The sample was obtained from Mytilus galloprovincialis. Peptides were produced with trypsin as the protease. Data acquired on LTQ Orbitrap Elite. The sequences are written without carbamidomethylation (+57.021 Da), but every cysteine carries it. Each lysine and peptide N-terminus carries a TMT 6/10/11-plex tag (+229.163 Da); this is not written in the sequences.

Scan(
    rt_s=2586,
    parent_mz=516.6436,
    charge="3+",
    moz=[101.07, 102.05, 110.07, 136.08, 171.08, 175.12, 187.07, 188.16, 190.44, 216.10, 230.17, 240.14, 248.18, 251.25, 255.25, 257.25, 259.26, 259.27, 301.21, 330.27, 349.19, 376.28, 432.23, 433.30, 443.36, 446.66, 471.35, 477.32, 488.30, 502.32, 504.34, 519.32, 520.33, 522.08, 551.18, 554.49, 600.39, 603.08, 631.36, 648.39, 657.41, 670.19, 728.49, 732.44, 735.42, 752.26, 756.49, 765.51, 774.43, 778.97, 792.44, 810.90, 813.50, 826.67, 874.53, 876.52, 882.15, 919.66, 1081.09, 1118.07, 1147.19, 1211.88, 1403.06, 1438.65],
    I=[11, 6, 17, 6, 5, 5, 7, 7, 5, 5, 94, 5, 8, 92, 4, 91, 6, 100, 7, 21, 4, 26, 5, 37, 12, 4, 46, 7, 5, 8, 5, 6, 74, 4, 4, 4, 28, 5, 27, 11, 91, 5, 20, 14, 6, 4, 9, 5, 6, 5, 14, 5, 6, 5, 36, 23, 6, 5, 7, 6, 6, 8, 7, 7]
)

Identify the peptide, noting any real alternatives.
GSIGIVGSTGNK (very likely, 95%)

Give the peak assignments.
230.17	tag ion
376.28	y1
648.39	y4
657.41	b5
728.49	a6
735.42	y5
756.49	b6
774.43	y6-H2O
792.44	y6
813.50	b7